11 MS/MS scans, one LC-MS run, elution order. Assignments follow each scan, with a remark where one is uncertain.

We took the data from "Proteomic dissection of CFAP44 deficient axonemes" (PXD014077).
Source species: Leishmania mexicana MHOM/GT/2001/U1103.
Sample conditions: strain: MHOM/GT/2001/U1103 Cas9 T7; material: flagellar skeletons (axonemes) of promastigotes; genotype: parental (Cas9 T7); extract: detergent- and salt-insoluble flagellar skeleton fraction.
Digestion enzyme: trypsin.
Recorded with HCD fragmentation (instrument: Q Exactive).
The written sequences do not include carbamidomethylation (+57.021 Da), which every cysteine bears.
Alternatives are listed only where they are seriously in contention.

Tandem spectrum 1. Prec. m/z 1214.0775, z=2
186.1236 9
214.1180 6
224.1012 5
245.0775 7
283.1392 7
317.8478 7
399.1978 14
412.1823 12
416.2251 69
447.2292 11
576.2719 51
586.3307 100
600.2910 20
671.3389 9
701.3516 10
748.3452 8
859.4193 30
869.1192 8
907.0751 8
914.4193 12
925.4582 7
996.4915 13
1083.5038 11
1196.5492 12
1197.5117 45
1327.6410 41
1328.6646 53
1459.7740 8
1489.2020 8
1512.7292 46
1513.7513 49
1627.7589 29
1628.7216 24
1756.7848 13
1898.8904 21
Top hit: GKDEVAAQN[Deamidated]GQPFSHSADGLPGSR as its M+1 isotope
Conf.: 90%
Order not shown by the fragments: G1-K2, D3-A6, G10-Q11, S16-A17, G19-L20, P21-R24
Interpreted peaks: 586.3307 -> y6, 416.2251 -> y4, 1512.7292 -> y15, 1327.6410 -> y13, 859.4193 -> y9, 1627.7589 -> y16, 600.2910 -> b6, 399.1978 -> y4-NH3, 996.4915 -> y10, 914.4193 -> b9, 1196.5492 -> b12, 412.1823 -> b4-H2O, 1083.5038 -> y11, 701.3516 -> y7, 186.1236 -> b2, 671.3389 -> b7, 748.3452 -> y15-NH3++, 245.0775 -> int. DE, 283.1392 -> b3-H2O

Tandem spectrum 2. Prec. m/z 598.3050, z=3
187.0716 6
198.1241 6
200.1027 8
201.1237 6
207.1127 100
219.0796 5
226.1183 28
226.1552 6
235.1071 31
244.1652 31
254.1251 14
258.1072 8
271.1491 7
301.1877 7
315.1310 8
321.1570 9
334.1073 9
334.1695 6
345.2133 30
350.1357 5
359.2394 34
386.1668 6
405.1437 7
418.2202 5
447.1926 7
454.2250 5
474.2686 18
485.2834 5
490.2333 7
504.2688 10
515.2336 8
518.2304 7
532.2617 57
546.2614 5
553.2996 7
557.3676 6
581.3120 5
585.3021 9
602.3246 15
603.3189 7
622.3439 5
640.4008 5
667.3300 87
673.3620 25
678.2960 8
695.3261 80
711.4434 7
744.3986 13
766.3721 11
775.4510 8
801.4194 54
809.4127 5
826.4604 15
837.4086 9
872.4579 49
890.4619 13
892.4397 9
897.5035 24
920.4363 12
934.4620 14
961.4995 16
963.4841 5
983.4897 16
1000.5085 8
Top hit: NRFNYPQAGAAQDAIR as its M+1 isotope
Conf.: 99%
Order not shown by the fragments: N1-R2, A14-R16
Interpreted peaks: 667.3300 -> a5, 695.3261 -> b5, 532.2617 -> b4, 801.4194 -> y8, 872.4579 -> y9, 359.2394 -> y3, 226.1183 -> int. PQ, 673.3620 -> y6, 474.2686 -> y4, 983.4897 -> y10-NH3, 602.3246 -> y5, 254.1251 -> b2-NH3, 744.3986 -> y7, 920.4363 -> b7, 504.2688 -> a4, 892.4397 -> a7, 585.3021 -> y5-NH3, 1000.5085 -> y10, 315.1310 -> int. AQD, 678.2960 -> b5-NH3, 200.1027 -> int. QA, 515.2336 -> b4-NH3, 271.1491 -> b2, 187.0716 -> int. DA, 198.1241 -> int. PQ-CO, 386.1668 -> int. AAQD, 418.2202 -> b3

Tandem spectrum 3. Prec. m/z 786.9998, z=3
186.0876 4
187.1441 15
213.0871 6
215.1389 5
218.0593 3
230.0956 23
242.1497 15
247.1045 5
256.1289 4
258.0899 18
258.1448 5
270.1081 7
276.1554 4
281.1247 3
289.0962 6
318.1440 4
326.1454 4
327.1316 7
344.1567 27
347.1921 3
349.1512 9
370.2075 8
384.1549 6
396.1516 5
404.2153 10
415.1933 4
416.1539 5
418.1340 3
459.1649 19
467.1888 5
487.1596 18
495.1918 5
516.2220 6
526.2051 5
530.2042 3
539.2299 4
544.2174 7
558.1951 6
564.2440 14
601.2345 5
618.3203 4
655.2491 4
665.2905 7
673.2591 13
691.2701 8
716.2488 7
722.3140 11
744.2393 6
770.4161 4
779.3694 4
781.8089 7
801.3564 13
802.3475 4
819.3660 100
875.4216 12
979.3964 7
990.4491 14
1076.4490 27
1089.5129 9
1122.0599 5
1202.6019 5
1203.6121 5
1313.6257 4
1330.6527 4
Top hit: TLQGYYAPN[Deamidated]GGCPCPGTCGAEK
Conf.: 90%
Order not shown by the fragments: T1-L2, Q3-A7, P8-C12, E21-K22
Interpreted peaks: 819.3660 -> y8, 1076.4490 -> y10, 487.1596 -> int. PN[Deamidated]GGC, 187.1441 -> a2, 564.2440 -> y5, 801.3564 -> y8-H2O, 722.3140 -> y7, 404.2153 -> y4, 349.1512 -> int. QGY, 979.3964 -> y9, 781.8089 -> y15++, 327.1316 -> int. PN[Deamidated]GG, 665.2905 -> y6, 544.2174 -> int. PGTCGA, 270.1081 -> int. PN[Deamidated]G, 289.0962 -> int. CGA, 384.1549 -> int. GYY, 215.1389 -> b2, 258.1448 -> y2-H2O, 256.1289 -> int. PGT, 779.3694 -> b7-H2O, 276.1554 -> y2, 347.1921 -> y3

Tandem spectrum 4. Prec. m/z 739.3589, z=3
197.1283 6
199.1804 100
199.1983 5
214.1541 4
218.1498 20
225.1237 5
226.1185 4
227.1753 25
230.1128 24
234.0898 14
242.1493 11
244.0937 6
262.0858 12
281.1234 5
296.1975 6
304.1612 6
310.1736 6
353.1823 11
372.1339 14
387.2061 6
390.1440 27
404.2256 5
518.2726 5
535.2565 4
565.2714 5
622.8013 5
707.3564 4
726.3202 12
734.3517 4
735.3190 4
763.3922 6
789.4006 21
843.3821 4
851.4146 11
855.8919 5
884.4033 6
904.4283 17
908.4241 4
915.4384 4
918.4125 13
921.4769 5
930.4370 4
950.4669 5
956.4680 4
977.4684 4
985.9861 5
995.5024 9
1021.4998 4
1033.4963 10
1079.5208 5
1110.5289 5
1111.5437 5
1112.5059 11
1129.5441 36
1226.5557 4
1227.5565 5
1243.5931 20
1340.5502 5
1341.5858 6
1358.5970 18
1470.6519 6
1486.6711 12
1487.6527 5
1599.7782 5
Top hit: LLCTQLQDNPQDRDNWAK as its M+1 isotope
Conf.: 98%
Order not shown by the fragments: T4-L6, P10-Q11, R13-D14, A17-K18
Interpreted peaks: 199.1804 -> a2, 1129.5441 -> y9, 390.1440 -> int. CTQ, 227.1753 -> b2, 230.1128 -> int. TQ, 789.4006 -> y6, 218.1498 -> y2, 1243.5931 -> y10, 1358.5970 -> y11, 904.4283 -> y7, 234.0898 -> int. CT-CO, 372.1339 -> int. CTQ-H2O, 262.0858 -> int. CT, 726.3202 -> int. PQDRDN, 1486.6711 -> y12, 242.1493 -> int. QL, 1112.5059 -> y9-NH3, 387.2061 -> b3, 1341.5858 -> y11-NH3, 244.0937 -> int. QD, 404.2256 -> y3, 1111.5437 -> y9-H2O, 518.2726 -> y4, 565.2714 -> y9++, 1227.5565 -> y10-NH3 isotope, 855.8919 -> y14-NH3++, 1226.5557 -> y10-NH3, 214.1541 -> int. QL-CO, 735.3190 -> y12-NH3++, 226.1185 -> int. PQ

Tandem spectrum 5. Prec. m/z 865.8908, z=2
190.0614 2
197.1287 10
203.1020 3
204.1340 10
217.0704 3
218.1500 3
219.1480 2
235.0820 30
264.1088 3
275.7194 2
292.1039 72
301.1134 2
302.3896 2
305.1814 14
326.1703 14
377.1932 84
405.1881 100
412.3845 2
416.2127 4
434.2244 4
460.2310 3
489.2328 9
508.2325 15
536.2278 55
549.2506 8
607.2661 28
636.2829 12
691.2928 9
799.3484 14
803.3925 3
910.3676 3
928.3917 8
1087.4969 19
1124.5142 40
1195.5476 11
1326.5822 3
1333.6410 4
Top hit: HN[Ammonia-loss]GIMAPVEYSDETGK
Conf.: 75%
Next best: other, probability 25%
Interpreted peaks: 405.1881 -> b4, 377.1932 -> a4, 292.1039 -> b3, 536.2278 -> b5, 1124.5142 -> y10, 235.0820 -> b2, 607.2661 -> b6, 508.2325 -> a5, 799.3484 -> y7, 305.1814 -> y3, 326.1703 -> int. PVE, 636.2829 -> y6, 1195.5476 -> y11, 204.1340 -> y2, 197.1287 -> int. PV, 691.2928 -> int. PVEYSD, 489.2328 -> int. PVEY, 549.2506 -> y5, 928.3917 -> y8, 434.2244 -> y4, 416.2127 -> y4-H2O, 803.3925 -> b8, 1326.5822 -> y12, 217.0704 -> b2-H2O, 264.1088 -> a3

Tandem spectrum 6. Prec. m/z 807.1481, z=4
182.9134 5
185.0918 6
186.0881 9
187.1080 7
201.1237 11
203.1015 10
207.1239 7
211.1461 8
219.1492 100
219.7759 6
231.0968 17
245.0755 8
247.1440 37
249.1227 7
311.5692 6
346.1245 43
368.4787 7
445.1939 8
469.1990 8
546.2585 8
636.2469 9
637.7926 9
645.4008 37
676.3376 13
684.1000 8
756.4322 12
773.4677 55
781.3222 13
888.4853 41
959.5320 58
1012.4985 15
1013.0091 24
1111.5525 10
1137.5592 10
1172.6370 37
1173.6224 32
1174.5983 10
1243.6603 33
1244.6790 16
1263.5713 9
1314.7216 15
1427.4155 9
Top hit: VFTEDVANEPVPHDTCVAAGGVADQGATLRK as its M+1 isotope
Conf.: 85%
Next best: other, probability 15%
Order not shown by the fragments: V1-F2, T3-V11, P12-V17, G20-V22, G26-K31
Interpreted peaks: 219.1492 -> a2, 959.5320 -> y9, 773.4677 -> y7, 346.1245 -> int. TED, 888.4853 -> y8, 1172.6370 -> y12, 247.1440 -> b2, 645.4008 -> y6, 1243.6603 -> y13, 1013.0091 -> y20++ isotope, 231.0968 -> int. TE, 1012.4985 -> y20++, 1314.7216 -> y14, 756.4322 -> y7-NH3, 203.1015 -> int. TE-CO, 186.0881 -> int. AN, 445.1939 -> int. TEDV, 245.0755 -> int. ED, 249.1227 -> int. FT

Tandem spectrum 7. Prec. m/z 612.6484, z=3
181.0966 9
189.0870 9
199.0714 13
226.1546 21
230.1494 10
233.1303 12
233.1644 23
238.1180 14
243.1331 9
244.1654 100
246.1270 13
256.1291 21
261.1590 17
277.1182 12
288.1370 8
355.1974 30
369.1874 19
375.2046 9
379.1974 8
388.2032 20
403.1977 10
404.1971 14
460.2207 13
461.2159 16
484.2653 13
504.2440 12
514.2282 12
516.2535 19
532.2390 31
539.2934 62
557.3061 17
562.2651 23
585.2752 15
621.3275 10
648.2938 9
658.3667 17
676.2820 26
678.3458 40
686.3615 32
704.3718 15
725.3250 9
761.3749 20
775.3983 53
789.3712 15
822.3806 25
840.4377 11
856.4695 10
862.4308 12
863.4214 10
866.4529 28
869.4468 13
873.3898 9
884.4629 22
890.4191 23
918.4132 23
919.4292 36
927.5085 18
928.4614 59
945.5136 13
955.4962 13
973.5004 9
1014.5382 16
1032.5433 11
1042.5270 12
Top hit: ESALRFPTASPGTFEPK as its M+1 isotope
Conf.: 90%
Order not shown by the fragments: E1-R5, P7-A9, T13-E15, P16-K17
Interpreted peaks: 244.1654 -> y2, 539.2934 -> b5-H2O, 775.3983 -> y7, 678.3458 -> y6, 686.3615 -> b6-H2O, 532.2390 -> int. PGTFE, 355.1974 -> y3-H2O, 884.4629 -> b8-H2O, 256.1291 -> int. ASP, 226.1546 -> y2-H2O, 388.2032 -> y7++, 557.3061 -> b5, 704.3718 -> b6, 238.1180 -> int. ASP-H2O, 955.4962 -> b9-H2O, 199.0714 -> b2-H2O, 862.4308 -> y8, 1042.5270 -> b10-H2O, 403.1977 -> int. PGTF, 621.3275 -> y5, 189.0870 -> a2, 379.1974 -> y7-H2O++

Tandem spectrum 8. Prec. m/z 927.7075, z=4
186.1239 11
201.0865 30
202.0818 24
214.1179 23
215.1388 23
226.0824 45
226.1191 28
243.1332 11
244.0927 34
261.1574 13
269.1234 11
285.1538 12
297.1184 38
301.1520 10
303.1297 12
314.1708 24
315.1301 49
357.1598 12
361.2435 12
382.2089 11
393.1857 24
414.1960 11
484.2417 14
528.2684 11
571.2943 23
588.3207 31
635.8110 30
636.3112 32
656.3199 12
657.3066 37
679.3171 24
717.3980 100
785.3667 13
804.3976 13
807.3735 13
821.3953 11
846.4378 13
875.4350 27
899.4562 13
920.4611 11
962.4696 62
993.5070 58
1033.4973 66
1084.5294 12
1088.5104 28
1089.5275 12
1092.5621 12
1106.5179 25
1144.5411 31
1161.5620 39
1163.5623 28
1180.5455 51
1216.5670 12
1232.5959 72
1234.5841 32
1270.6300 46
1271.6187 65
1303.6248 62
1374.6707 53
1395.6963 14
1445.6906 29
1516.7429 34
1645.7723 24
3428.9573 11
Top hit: ENAIQNDHIAQLTSNVAELEAAAAAQASATDRNGNK as its M+1 isotope
Conf.: 85%
Next best: other, probability 15%
Order not shown by the fragments: E1-N2, I4-A10, L12-L19, T30-D31, R32-G34, N35-K36
Interpreted peaks: 1232.5959 -> y12, 1033.4973 -> y10, 1303.6248 -> y13, 962.4696 -> y9, 1374.6707 -> y14, 315.1301 -> b3, 226.0824 -> b2-H2O, 1161.5620 -> y11, 297.1184 -> b3-H2O, 244.0927 -> b2, 1516.7429 -> y16, 1234.5841 -> b11, 588.3207 -> y5, 1144.5411 -> y11-NH3, 201.0865 -> int. AE, 1445.6906 -> y15, 1088.5104 -> b10-H2O, 875.4350 -> y8, 1106.5179 -> b10, 314.1708 -> int. AEL, 1645.7723 -> y17, 679.3171 -> y14-NH3++, 202.0818 -> int. SN, 214.1179 -> int. NV, 571.2943 -> y5-NH3, 215.1388 -> int. LT, 804.3976 -> y7, 261.1574 -> y2, 303.1297 -> int. TSN, 1216.5670 -> b11-H2O, 285.1538 -> int. NVA, 243.1332 -> int. EL, 414.1960 -> int. NVAE, 186.1239 -> int. NV-CO, 301.1520 -> y3-NH3

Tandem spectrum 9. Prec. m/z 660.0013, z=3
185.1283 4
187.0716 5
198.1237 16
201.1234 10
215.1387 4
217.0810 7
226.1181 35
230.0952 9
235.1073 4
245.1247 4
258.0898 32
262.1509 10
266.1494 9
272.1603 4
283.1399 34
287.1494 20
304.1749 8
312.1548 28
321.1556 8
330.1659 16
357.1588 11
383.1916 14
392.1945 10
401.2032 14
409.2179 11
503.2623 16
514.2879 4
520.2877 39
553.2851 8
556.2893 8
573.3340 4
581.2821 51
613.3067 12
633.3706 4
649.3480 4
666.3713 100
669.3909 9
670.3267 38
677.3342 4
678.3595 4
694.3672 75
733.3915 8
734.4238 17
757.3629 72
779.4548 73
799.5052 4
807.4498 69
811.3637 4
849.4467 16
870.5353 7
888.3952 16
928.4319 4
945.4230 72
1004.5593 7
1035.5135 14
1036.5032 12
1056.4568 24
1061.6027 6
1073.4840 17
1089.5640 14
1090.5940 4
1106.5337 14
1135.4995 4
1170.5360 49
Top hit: FRYNLLPQGMSGGFFSR as its M+1 isotope
Conf.: 99%
Order not shown by the fragments: F1-R2, Y3-N4, S16-R17
Interpreted peaks: 666.3713 -> a5, 694.3672 -> b5, 779.4548 -> a6, 757.3629 -> y7, 945.4230 -> y9, 807.4498 -> b6, 581.2821 -> b4, 1170.5360 -> y11, 670.3267 -> y6, 226.1181 -> int. PQ, 283.1399 -> int. PQG, 1056.4568 -> y10-NH3, 287.1494 -> b2-NH3, 1073.4840 -> y10, 198.1237 -> int. PQ-CO, 888.3952 -> y8, 613.3067 -> y5, 409.2179 -> y3, 392.1945 -> y3-NH3, 262.1509 -> y2, 553.2851 -> a4, 304.1749 -> b2, 556.2893 -> y4, 245.1247 -> y2-NH3, 677.3342 -> b5-NH3, 235.1073 -> int. FS

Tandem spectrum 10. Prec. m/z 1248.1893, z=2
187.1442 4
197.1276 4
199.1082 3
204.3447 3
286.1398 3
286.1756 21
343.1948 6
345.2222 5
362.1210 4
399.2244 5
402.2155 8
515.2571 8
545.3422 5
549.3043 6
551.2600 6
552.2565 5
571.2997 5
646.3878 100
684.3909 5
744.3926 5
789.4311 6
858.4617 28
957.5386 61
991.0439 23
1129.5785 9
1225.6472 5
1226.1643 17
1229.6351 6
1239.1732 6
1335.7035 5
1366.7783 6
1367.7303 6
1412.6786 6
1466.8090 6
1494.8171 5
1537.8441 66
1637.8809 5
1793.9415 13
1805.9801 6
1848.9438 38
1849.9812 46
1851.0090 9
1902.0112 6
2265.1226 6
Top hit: TAIVEGIAQQVVRGDVPDTLSGIR as its M+1 isotope
Conf.: 90%
Order not shown by the fragments: T1-I3, V4-E5, A8-R13, G14-D15, P17-D18, L20-S21, G22-R24
Interpreted peaks: 646.3878 -> y6, 1537.8441 -> b15, 957.5386 -> y9, 858.4617 -> y8, 991.0439 -> y19++, 286.1756 -> b3, 1793.9415 -> y17-NH3, 1129.5785 -> y11, 1466.8090 -> y14-NH3, 1239.1732 -> parent-NH3++, 1367.7303 -> y13-NH3, 545.3422 -> y5, 345.2222 -> y3, 744.3926 -> y7-NH3, 399.2244 -> int. IVEG, 571.2997 -> b6, 684.3909 -> b7, 197.1276 -> int. VP, 286.1398 -> int. VEG

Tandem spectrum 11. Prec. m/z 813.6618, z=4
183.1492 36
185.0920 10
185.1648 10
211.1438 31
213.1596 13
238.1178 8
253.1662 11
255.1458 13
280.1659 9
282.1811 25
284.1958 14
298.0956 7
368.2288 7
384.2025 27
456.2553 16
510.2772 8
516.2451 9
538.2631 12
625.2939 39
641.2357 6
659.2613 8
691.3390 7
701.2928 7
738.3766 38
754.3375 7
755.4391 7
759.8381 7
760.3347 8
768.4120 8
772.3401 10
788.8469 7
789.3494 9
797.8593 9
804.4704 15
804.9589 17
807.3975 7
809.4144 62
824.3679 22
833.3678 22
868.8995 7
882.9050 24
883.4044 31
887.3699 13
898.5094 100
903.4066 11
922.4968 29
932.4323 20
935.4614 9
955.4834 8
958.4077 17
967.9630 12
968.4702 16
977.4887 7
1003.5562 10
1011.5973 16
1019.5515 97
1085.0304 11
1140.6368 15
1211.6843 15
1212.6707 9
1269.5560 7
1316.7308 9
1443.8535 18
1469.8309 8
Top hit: FVHCDIDAPVDHTSAVVAPSLPLALSTFDR as its M+1 isotope
Conf.: 99%
Order not shown by the fragments: F1-H3, C4-D5, P9-D11, H12-T13, P19-L21, T27-R30
Interpreted peaks: 1019.5515 -> y9, 809.4144 -> y7, 625.2939 -> y5, 738.3766 -> y6, 183.1492 -> int. LP-CO, 883.4044 -> b16++ isotope, 211.1438 -> int. LP, 922.4968 -> y8, 384.2025 -> b3, 282.1811 -> int. PLA, 882.9050 -> b16++, 833.3678 -> b15++, 824.3679 -> b15-H2O++, 932.4323 -> b17++, 958.4077 -> b8, 968.4702 -> b18++ isotope, 887.3699 -> b7, 967.9630 -> b18++, 538.2631 -> y4, 772.3401 -> b6, 185.0920 -> int. PS, 797.8593 -> b14++, 1316.7308 -> y12, 789.3494 -> b14-H2O++ isotope, 659.2613 -> b5, 510.2772 -> y9++, 754.3375 -> b13++, 1269.5560 -> b11, 298.0956 -> int. HC, 788.8469 -> b14-H2O++